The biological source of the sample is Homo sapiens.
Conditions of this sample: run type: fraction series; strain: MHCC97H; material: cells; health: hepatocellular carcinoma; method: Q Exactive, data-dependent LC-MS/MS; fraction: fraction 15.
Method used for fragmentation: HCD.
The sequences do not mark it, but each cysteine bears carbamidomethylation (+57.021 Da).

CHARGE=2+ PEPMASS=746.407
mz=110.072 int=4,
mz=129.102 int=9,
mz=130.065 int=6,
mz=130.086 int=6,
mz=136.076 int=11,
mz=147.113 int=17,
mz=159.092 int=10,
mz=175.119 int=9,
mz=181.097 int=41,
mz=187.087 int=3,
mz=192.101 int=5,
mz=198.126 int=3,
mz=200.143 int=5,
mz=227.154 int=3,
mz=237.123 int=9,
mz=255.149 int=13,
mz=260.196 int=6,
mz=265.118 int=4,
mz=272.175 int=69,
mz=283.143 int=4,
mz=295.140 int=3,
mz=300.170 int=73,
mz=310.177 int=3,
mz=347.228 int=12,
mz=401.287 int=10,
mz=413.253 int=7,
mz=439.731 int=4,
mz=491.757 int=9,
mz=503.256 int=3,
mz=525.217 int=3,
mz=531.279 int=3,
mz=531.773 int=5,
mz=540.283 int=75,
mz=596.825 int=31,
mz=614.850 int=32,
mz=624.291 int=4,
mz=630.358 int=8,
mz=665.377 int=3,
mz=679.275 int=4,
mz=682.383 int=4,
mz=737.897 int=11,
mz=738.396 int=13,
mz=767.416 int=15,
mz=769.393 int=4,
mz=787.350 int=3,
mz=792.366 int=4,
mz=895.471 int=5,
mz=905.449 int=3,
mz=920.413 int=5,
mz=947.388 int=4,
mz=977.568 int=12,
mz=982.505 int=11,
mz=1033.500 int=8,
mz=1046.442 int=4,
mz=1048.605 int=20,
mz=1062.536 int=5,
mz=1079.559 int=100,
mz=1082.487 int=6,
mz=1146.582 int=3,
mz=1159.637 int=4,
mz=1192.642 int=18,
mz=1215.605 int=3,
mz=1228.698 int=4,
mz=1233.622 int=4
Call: WLLPSQHNDIIR (0.99)
Elemental formula: C68H106N20O18 | Theoretical neutral mass: 1490.7994 Da | Bonds covered: 8 of 11 | Source protein: Neutral alpha-glucosidase AB (GANAB, Q14697) | Residues: 687-698
Annotated peaks: 110.072 Imm-H, 159.092 Imm-W, 175.119 y1, 272.175 a2, 300.170 b2, 401.287 y3, 413.253 b3, 439.731 y7-17^2, 491.757 y8^2, 531.279 y9-18^2, 531.773 y9-17^2, 540.283 y9^2, 596.825 y10^2, 630.358 y5, 679.275 int(PSQHND), 737.897 parent-17^2, 738.396 parent-17^2 iso1, 767.416 y6, 895.471 y7, 982.505 y8, 1062.536 y9-17, 1079.559 y9, 1192.642 y10